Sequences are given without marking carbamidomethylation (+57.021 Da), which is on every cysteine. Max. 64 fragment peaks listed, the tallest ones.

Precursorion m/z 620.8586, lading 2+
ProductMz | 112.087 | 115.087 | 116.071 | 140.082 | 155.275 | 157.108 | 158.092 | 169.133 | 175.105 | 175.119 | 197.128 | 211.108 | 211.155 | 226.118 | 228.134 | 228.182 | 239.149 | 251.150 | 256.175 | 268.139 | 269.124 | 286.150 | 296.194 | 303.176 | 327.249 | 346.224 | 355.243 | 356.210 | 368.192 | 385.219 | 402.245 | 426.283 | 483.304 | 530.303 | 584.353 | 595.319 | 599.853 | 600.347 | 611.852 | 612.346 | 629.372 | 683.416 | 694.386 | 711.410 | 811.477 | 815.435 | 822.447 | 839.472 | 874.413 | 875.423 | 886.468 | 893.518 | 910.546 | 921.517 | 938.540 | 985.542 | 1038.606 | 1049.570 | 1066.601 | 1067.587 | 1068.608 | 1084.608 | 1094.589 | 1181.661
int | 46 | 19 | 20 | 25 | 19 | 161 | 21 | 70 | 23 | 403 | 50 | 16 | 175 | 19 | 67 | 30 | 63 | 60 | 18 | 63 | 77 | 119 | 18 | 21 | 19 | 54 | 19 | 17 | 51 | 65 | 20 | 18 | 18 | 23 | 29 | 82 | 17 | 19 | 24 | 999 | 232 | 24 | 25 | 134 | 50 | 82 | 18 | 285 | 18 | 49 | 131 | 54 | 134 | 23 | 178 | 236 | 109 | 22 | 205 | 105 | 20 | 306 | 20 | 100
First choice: RVVAGEVQVQR
Chance of being right: 0.99
Modified residues: none | Molecular formula: C52H93N19O16 | Calculated monoisotopic mass: 1239.7048 Da | Precursor error: -1.7 ppm | Protein: Immunoglobulin superfamily member 8 (IGSF8, Q969P0) | Residues whose order the peaks leave open: none
What each peak is:
- y1+ +R, 175.119
- y2+ +Q, 303.176
- y3+ +V, 402.245
- y4+ +Q, 530.303
- y5+ +V, 629.372
- y7+ +GE, 815.435
- y8+ +A, 886.468
- y9+ +V, 985.542
- y10+ +V, 1084.608
- b2+ +RV, 256.175
- b3+ +V, 355.243
- b4+ +A, 426.283
- b5+ +G, 483.304
- b6+ +E, 612.346
- b7+ +V, 711.410
- b7++, 356.210
- b8+ +Q, 839.472
- b9+ +V, 938.540
- b10+ +Q, 1066.601
- y1-H2O+, 157.108
- y1-NH3+, 158.092
- y2-NH3+, 286.150
- y3-NH3+, 385.219
- y10-NH3+, 1067.587
- b2-NH3+, 239.149
- b6-NH3+, 595.319
- b7-NH3+, 694.386
- b8-NH3+, 822.447
- b9-NH3+, 921.517
- b10-NH3+, 1049.570
- a2+, 228.182
- a3+, 327.249
- a6+, 584.353
- a7+, 683.416
- a8+, 811.477
- a9+, 910.546
- a10+, 1038.606
- precursor-H2O++, 611.852
- VQ internal, 228.134
- imm. R-NH3, 112.087

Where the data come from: Organism(s): Homo sapiens. Fragmented by HCD.